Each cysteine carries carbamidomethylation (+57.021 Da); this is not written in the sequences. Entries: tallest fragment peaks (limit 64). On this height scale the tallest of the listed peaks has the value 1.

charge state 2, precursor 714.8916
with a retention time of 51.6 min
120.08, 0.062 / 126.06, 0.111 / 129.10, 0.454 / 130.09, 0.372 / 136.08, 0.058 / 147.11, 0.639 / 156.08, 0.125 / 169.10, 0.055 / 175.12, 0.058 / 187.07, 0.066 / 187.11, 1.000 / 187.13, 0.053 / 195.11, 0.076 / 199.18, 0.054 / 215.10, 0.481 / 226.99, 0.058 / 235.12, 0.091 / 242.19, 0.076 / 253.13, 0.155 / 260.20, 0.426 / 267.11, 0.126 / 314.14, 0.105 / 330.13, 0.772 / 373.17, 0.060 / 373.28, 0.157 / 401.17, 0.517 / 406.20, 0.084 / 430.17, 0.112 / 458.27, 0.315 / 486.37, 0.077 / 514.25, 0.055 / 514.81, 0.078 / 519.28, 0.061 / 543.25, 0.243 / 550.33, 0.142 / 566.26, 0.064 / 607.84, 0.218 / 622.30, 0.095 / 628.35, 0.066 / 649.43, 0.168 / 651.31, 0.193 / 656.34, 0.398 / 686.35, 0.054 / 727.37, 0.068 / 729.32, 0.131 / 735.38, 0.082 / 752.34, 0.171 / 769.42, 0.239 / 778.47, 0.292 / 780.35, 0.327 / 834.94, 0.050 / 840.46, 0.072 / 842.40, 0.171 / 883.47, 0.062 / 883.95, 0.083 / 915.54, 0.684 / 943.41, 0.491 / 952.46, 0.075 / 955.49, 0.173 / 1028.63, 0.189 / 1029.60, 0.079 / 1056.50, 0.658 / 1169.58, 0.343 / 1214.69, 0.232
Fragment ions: a2 187.11, b3 330.13, y7 915.54, b9 1056.50, y1 147.11, b4 401.17, b8 943.41, b2 215.10, y1-H2O 129.10, y2 260.20, y1-NH3 130.09, b10 1169.58, b7 780.35, y7^2 458.27, y6 778.47, internal IHEY 543.25, y10 1214.69, y10^2 607.84, b6 651.31, y8 1028.63, y5 649.43, y3 373.28, y9^2 550.33, internal HE 267.11, internal HEY 430.17, internal EYL 406.20, y8^2 514.81, y4 486.37, y2-H2O 242.19, internal DA 187.07, a4 373.17, immonium Y 136.08, b5 514.25
Possible sequences: {"DVDAIHEYLLLK": 0.99}
Modified residues: none; Calculated monoisotopic mass: 1427.7660 Da; Precursor error: +1.8 ppm; Cleavages seen: 10 of 11; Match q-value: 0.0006; Protein match: Probable ATP-dependent RNA helicase DDX41 (DDX41, Q9UJV9); Organism: Homo sapiens; Observed mass: 1427.769 Da

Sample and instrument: Sample organism: Homo sapiens. Digestion: trypsin. Fragment spectra were generated by HCD and measured on Orbitrap Exploris 480.